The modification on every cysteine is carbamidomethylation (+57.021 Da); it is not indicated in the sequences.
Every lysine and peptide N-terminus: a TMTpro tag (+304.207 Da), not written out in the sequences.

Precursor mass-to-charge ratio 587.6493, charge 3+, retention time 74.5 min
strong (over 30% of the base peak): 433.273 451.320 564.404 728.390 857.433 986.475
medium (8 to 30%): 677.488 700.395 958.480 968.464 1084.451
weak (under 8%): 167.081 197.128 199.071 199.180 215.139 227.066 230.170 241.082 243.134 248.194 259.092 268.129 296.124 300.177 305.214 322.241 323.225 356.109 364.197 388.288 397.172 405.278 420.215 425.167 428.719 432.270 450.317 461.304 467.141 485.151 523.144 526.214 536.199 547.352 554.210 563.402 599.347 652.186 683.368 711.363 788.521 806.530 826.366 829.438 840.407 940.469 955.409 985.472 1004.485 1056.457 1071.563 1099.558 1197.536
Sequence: QPS(+79.97)EEEIIK, high
Modified residues: phosphorylation on S3
Chemical formula: C62[13C]14H128N13[15N]4O27P
Calculated monoisotopic mass: 1759.9254 Da
Explained intensity: 77%
Cleavages seen: 6 of 8
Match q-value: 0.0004
From protein: Astrocytic phosphoprotein PEA-15 (Pea15, Q62048)
Location: 114-122
Species: Mus musculus
Precursor neutral mass: 1759.926 Da
Order taken from the database: P2-E4
Peak identities: {"y1 +K": 451.320, "y2 +I": 564.404, "y3 +I": 677.488, "y4 +E": 806.530, "b1 +Q": 433.273, "b4 +PS(+79.97)E": 826.366, "b5 +E": 955.409, "b6 +E": 1084.451, "b7 +I": 1197.536, "y4-H2O": 788.521, "b3-H3PO4": 599.347, "b4-H3PO4": 728.390, "b5-H3PO4": 857.433, "b6-H3PO4": 986.475, "b7-H3PO4": 1099.558, "a1": 405.278, "a6": 1056.457, "int EI-CO": 215.139, "int EE-H2O": 241.082, "int EI": 243.134, "int EE": 259.092, "int PS(+79.97)EE": 523.144, "int PS(+79.97)EEE": 652.186, "whole tag": 305.214}

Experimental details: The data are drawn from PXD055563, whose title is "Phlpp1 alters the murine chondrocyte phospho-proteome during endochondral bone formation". The sample was sourced from Mus musculus. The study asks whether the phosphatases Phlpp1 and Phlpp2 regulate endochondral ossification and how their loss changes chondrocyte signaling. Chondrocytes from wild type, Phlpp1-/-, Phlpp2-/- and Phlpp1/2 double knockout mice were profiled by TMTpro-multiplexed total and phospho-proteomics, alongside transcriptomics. The proteins were cleaved with trypsin. Spectra from Orbitrap Fusion Lumos.